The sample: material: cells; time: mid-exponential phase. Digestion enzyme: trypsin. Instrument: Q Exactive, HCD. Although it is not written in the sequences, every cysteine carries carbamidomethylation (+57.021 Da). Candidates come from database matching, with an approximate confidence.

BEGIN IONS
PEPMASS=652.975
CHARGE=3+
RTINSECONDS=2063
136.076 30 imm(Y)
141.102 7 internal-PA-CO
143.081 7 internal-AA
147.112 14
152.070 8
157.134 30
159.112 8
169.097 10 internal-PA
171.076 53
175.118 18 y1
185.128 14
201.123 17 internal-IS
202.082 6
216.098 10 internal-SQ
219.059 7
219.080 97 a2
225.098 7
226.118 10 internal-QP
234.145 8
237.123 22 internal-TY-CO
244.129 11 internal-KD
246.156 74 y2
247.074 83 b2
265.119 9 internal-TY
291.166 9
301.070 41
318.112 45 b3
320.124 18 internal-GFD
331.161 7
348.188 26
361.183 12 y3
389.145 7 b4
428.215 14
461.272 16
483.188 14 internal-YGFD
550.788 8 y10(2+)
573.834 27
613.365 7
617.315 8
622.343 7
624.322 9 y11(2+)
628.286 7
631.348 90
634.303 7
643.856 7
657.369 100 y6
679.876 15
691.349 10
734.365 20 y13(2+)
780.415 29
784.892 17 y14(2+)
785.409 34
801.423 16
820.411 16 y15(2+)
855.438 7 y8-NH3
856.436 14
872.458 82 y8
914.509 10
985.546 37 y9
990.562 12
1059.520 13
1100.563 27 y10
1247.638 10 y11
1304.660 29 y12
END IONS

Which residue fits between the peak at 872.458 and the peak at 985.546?
That is a gap of 113.088, so it matches leucine or isoleucine (L/I) (residue mass 113.084).

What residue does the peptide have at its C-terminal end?
R, that is, arginine.

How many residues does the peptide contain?
Residues: 18.

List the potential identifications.
DMAATYGFDISQPAKDAR (very strong, 99%)

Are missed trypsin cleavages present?
It contains 1, located after K15.